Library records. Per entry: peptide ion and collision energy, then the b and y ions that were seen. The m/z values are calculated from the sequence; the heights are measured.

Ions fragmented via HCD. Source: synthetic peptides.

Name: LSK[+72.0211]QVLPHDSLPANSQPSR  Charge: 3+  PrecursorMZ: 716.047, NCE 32
pic 175.119 / 31 y1
pic 180.106 / 3 y3(2+)
pic 201.123 / 79 b2
pic 265.153 / 1 b4(2+)
pic 359.204 / 13 y3
pic 401.239 / 17 b3
pic 428.717 / 32 y8(2+)
pic 487.262 / 18 y4
pic 529.298 / 9 b4
pic 545.798 / 3 b9(2+)
pic 574.294 / 10 y5
pic 628.366 / 20 b5
pic 645.856 / 2 b11(2+)
pic 654.818 / 9 y12(2+)
pic 688.337 / 17 y6
pic 703.345 / 31 y13(2+)
pic 741.451 / 9 b6
pic 759.374 / 12 y7
pic 759.887 / 20 y14(2+)
pic 838.503 / 2 b7
pic 856.427 / 100 y8
pic 873.450 / 15 y16(2+)
pic 894.468 / 1 b16(2+)
pic 969.511 / 8 y9
pic 973.508 / 9 y17(2+)
pic 1017.024 / 18 y18(2+)
pic 1056.543 / 12 y10
pic 1171.570 / 8 y11
pic 1177.621 / 3 b10
pic 1290.705 / 3 b11
pic 1308.629 / 1 y12
pic 1405.682 / 11 y13
pic 1518.766 / 2 y14
pic 1572.838 / 1 b14

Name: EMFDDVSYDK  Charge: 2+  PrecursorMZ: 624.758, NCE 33
pic 147.113 / 20 y1
pic 261.090 / 23 b2
pic 262.140 / 49 y2
pic 425.203 / 40 y3
pic 512.235 / 98 y4
pic 611.304 / 45 y5
pic 726.330 / 60 y6
pic 841.357 / 100 y7
pic 988.426 / 86 y8
pic 1119.466 / 5 y9

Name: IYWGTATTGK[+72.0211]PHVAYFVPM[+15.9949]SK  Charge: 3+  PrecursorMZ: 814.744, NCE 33
pic 147.113 / 8 y1
pic 234.145 / 15 y2
pic 277.155 / 22 b2
pic 289.154 / 1 y5(2+)
pic 381.180 / 4 y3
pic 463.234 / 4 b3
pic 478.233 / 100 y4
pic 520.255 / 7 b4
pic 577.301 / 8 y5
pic 597.802 / 3 y10(2+)
pic 646.329 / 8 y11(2+)
pic 724.370 / 7 y6
pic 746.387 / 1 y12(2+)
pic 774.898 / 5 y13(2+)
pic 825.421 / 9 y14(2+)
pic 875.945 / 10 y15(2+)
pic 887.433 / 8 y7
pic 911.464 / 6 y16(2+)
pic 958.470 / 19 y8
pic 961.988 / 5 y17(2+)
pic 990.498 / 10 y18(2+)
pic 1057.539 / 6 y9
pic 1083.538 / 4 y19(2+)
pic 1194.598 / 2 y10
pic 1291.650 / 31 y11
pic 1484.753 / 4 b13
pic 1548.788 / 3 y13